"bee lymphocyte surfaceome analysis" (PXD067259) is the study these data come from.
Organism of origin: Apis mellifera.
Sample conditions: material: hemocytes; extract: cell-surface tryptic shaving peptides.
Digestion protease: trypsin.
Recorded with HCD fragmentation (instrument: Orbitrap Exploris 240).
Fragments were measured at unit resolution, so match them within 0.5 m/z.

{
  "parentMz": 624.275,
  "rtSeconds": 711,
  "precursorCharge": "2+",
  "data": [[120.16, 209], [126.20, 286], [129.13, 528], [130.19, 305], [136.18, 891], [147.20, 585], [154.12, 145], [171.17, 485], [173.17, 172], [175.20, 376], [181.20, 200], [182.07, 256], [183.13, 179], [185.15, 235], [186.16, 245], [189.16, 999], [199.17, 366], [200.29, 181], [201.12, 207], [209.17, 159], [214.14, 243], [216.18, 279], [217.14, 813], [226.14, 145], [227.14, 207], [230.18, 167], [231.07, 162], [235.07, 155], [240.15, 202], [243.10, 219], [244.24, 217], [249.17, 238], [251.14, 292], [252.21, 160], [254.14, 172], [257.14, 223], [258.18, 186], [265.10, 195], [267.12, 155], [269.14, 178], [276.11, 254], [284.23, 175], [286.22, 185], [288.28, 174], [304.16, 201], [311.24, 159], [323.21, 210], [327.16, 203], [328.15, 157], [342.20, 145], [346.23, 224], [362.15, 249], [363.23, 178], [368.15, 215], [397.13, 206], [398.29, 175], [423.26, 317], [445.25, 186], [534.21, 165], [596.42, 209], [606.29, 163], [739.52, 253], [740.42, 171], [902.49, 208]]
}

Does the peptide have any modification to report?
No, none to report.

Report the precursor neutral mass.
M = (m/z − 1.00728) × 2 = 1246.535 Da.

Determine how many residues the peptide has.
Length: 10 residues.

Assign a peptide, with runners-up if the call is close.
SEEYSTQFEK
Match probability: 99%

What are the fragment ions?
y1 = 147.20 | y2 = 276.11 | y3 = 423.26 | y6 = 739.52 | y7 = 902.49 | b2 = 217.14 | b3 = 346.23 | b5 = 596.42 | y1-H2O = 129.13 | b2-H2O = 199.17 | a2 = 189.16 | Imm-F = 120.16 | Imm-Y = 136.18